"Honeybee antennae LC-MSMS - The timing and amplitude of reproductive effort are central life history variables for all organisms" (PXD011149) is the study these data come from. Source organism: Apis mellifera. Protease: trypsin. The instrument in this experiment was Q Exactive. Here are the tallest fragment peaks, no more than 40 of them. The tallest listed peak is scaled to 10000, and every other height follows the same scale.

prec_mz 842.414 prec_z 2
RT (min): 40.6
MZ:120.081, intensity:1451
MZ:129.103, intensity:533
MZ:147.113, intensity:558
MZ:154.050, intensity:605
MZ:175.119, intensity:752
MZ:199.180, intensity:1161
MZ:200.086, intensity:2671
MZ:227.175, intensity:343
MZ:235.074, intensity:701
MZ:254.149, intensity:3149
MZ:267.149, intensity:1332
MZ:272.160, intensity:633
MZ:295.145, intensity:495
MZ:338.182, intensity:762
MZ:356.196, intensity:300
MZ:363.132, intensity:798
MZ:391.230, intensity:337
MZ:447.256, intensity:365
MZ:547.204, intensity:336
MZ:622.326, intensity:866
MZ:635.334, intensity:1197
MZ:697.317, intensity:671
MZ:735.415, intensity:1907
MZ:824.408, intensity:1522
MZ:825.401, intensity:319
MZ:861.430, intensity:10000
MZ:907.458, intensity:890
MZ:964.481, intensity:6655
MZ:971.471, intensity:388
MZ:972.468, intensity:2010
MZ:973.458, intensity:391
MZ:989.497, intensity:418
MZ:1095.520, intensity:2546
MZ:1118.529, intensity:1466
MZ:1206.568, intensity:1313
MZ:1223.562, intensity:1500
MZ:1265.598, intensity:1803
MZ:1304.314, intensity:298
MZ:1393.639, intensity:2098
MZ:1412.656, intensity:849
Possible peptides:
  GTIFFEQPESTNSVK | 0.99
Monoisotopic mass: 1682.8152 Da | Bonds covered: 8 of 14 | Measured neutral mass: 1682.813 Da
Assigned peaks:
immonium F 120.081
y1-H2O 129.103
y1 147.113
b3-H2O 254.149
internal FF-CO 267.149
b3 272.160
internal FF 295.145
y4 447.256
y6 635.334
y8 861.430
y9-H2O 971.471
y9-NH3 972.468
y9 989.497
y10 1118.529
y11 1265.598
y12 1412.656